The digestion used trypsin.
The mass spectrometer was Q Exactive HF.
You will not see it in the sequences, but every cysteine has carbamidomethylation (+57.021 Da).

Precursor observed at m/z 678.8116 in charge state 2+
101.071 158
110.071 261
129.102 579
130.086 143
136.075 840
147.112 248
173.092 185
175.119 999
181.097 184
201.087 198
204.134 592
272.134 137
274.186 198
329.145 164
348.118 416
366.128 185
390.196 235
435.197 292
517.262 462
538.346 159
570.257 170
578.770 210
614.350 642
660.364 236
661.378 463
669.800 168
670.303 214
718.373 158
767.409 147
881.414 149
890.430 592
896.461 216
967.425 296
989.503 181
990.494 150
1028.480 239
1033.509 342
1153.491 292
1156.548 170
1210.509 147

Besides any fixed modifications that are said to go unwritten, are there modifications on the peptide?
Nope.

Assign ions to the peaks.
y1 147.112
y2 204.134
y4 390.196
y8 881.414
y9 1028.480
y10 1156.548
y10^2+ 578.770
b2 201.087
b3 329.145
b8 967.425
b10 1153.491
b11 1210.509
y1-H2O 129.102
y1-NH3 130.086
y10-NH3^2+ 570.257
a2 173.092
parent-H2O^2+ 669.800
parent-NH3^2+ 670.303
Imm-Q 101.071
Imm-Y 136.075

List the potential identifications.
1. AEQFYRGDGEGK 99%

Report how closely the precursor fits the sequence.
theoretical_mz=678.8126; error=-1.4 ppm.

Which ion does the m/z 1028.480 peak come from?
You are looking at y9 at m/z 1028.480, which corresponds to the last 9 residues (FYRGDGEGK), charge 1+.

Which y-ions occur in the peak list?
y1, y2, y4, y8, y9 and y10.